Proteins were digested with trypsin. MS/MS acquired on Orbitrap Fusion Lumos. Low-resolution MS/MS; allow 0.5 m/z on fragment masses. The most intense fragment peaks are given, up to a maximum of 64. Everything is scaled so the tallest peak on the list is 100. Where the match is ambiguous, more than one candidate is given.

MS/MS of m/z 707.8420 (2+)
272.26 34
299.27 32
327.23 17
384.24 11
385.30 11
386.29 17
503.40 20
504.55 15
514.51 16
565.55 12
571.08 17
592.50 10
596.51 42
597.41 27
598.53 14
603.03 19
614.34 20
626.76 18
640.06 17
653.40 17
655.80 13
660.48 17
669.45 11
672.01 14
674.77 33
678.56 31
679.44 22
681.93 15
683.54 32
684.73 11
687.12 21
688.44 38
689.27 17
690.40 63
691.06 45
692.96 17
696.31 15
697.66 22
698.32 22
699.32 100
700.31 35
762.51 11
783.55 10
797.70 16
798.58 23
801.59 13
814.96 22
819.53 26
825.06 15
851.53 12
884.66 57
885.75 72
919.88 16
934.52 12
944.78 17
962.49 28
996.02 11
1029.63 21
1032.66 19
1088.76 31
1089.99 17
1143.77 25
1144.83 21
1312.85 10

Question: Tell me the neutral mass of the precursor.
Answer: The neutral mass is 1413.669 Da, from (m/z − 1.00728) × 2.

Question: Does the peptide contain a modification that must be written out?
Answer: None to report.

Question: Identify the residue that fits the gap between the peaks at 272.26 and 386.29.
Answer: The difference is 114.03, which corresponds to asparagine (N), residue mass 114.04.

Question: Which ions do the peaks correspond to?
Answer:
y2	272.26
a2	299.27
b2	327.23
b3	384.24
y3	386.29
a4	503.40
y5	596.51
y12^2	626.76
y6	683.54
y6 isotope	684.73
prec-H2O^2	699.32
y8	797.70
b8-H2O	801.59
b8	819.53
y9	884.66
b10	1029.63
y11	1088.76
b11	1143.77
b11 isotope	1144.83

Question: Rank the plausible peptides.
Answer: YYGFSGGSPLNPR
Reliability: high

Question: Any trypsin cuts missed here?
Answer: The peptide contains none.

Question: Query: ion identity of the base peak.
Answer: The identity of the m/z 699.32 peak is prec-H2O^2: the whole peptide after loss of water.

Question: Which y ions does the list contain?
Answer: y2, y3, y5, y6, y8, y9, y11 and y12.

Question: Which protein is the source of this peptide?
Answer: Uncharacterized protein AIR3L5b-2 (AIR3L5b-2, D8SHW7), residues 196 to 208.